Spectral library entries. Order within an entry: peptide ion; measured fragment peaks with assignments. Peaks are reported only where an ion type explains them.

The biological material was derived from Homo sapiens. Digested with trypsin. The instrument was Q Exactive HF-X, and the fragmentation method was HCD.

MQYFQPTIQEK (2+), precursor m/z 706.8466
(260.106,1.000) [b2] (715.396,0.818) [y6] (104.053,0.727) [M immonium]
(129.102,0.580) [y1-H2O] (1153.590,0.323) [y9] (120.081,0.297) [F immonium]
(423.168,0.270) [b3] (243.079,0.255) [b2-NH3] (136.076,0.223) [Y immonium]
(826.431,0.215) [y7-NH3] (990.520,0.198) [y8] (101.071,0.192) [Q immonium]
(147.112,0.174) [y1] (404.215,0.139) [y3] (386.203,0.110) [y3-H2O]
(440.252,0.109) [internal QPTI] (283.143,0.107) [internal YF-CO] (102.055,0.104) [E immonium]
(387.189,0.102) [y3-NH3] (439.196,0.095) [internal QYF] (199.107,0.093) [internal PT]
(569.292,0.079) [internal PTIQE] (130.086,0.079) [y1-NH3] (258.144,0.076) [y2-H2O]
(258.108,0.071) [internal QE] (825.440,0.069) [y7-H2O] (171.113,0.055) [internal PT-CO]
(697.380,0.055) [y6-H2O] (311.138,0.054) [internal YF] (570.237,0.053) [b4]
Certainty: 99%